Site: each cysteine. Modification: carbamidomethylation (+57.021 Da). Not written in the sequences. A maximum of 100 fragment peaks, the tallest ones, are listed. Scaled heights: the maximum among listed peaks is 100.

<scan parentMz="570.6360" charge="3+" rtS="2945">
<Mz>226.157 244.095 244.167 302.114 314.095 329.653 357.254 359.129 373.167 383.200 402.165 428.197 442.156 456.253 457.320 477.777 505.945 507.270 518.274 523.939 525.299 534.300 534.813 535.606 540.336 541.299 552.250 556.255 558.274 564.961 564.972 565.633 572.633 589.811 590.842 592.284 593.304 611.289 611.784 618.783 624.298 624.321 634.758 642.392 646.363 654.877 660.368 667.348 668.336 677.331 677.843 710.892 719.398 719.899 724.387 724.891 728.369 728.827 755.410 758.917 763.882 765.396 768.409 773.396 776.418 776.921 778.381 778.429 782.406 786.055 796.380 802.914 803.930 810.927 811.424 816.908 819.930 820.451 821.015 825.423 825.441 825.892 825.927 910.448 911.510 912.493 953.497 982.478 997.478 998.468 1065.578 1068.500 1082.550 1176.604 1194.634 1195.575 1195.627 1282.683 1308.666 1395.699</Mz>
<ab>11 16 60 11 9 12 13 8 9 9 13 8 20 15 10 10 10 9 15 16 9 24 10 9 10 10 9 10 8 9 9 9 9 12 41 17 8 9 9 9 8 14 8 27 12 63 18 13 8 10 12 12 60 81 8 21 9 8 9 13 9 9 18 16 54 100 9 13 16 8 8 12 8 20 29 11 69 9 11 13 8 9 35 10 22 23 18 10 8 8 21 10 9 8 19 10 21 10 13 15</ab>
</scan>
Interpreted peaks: y2 = 244.167, y3 = 357.254, y5 = 642.392, y8 = 911.510, y8 2+ = 456.253, y9 2+ = 534.300, y10 2+ = 590.842, y11 2+ = 654.877, y12 2+ = 719.398, y13 2+ = 776.418, y14 2+ = 819.930, b4 = 402.165, b9 = 953.497, b10 = 1068.500, b12 2+ = 677.331, b14 2+ = 782.406, y2-H2O = 226.157, y9-H2O 2+ = 525.299, y11-NH3 2+ = 646.363, y12-NH3 2+ = 710.892, y14-H2O 2+ = 810.927, y14-NH3 2+ = 811.424, b11-H2O 2+ = 618.783, b12-H2O 2+ = 668.336, b14-H2O 2+ = 773.396, prec-NH3 3+ = 564.961, y12 2+ 13C = 719.899, y13 2+ 13C = 776.921
Best candidate: ASNEQLRPGDWVIPK
Reliability: 0.99
PTMs: none
Theoretical neutral mass: 1708.8897 Da
Precursor mass error: -2.0 ppm
Share of listed intensity explained: 50%
Bond coverage: 12 of 14
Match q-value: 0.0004

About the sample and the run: The sample was prepared from Adineta vaga. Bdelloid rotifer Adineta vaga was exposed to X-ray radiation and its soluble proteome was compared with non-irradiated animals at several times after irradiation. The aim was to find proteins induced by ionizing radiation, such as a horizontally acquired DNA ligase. The sample: material: whole animal soluble protein extract. Cleavage enzyme: trypsin. The spectra were recorded on timsTOF Pro.